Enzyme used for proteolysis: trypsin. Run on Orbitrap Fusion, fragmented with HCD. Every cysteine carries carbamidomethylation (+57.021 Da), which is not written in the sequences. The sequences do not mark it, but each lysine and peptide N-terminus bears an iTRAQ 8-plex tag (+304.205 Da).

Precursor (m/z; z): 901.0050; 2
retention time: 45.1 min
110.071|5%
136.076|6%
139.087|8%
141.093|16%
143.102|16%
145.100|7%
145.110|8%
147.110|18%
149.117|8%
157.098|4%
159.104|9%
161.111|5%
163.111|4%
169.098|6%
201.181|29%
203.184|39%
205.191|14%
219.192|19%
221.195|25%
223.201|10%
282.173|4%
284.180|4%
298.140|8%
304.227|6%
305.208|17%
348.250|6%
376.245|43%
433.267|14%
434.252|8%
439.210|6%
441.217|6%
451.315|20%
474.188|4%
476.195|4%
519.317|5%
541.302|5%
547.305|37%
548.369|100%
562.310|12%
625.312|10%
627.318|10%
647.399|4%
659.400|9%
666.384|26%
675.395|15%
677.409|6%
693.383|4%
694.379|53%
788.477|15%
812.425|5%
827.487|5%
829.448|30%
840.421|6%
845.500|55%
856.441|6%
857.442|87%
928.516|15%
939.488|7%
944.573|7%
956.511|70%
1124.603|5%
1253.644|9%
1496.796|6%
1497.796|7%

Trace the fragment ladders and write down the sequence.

The precursor appears at m/z 901.0050 with charge 2+; its neutral mass is 1799.995 Da.

y series | from C-terminus | start H2O + H+ (19.018):
y1 451.315: +432.297 = K(+304.21)
y2 548.369: +97.054 = P
y3 677.409: +129.040 = E
y5 845.500: +168.091 = a gap that could be A + P
y6 944.573: +99.073 = V
From: last y ion; to: whole peptide (MH+); difference: 856.43 = a gap that this step does not resolve

The b-ion series, read from the N-terminus, with a start of 1.007 (one proton):
b1 376.245: +375.238 = A with the terminal +304.21
b2 433.267: +57.022 = G
b3 547.305: +114.038 = N
b4 694.379: +147.074 = F
b5 857.442: +163.063 = Y
b6 956.511: +99.069 = V
b8 1124.603: +168.092 = a gap that could be A + P
b9 1253.644: +129.041 = E
From the final b ion to the full peptide (MH+, water subtracted): 529.35 = a gap that could be K(+304.21) + P

The steps fix AGNFYV(168.092 Da)EPK, where a mass stands for residues that they leave open.

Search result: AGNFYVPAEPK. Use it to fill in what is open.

The gap of 168.092 is PA, calculated 168.090.
Calculated mass 1800.003 Da; observed 1799.995 Da.

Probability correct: 99%
Peak identities:
ion	m/z
y1	451.315
y2	548.369
y3	677.409
y5	845.500
y6	944.573
b1	376.245
b2	433.267
b3	547.305
b4	694.379
b5	857.442
b6	956.511
b8	1124.603
b9	1253.644
y3-H2O	659.400
y5-H2O	827.487
b5-NH3	840.421
b6-NH3	939.488
a1	348.250
a3	519.317
a4	666.384
a5	829.448
a6	928.516
internal-PA	169.098
internal-PAE	298.140
immonium Y	136.076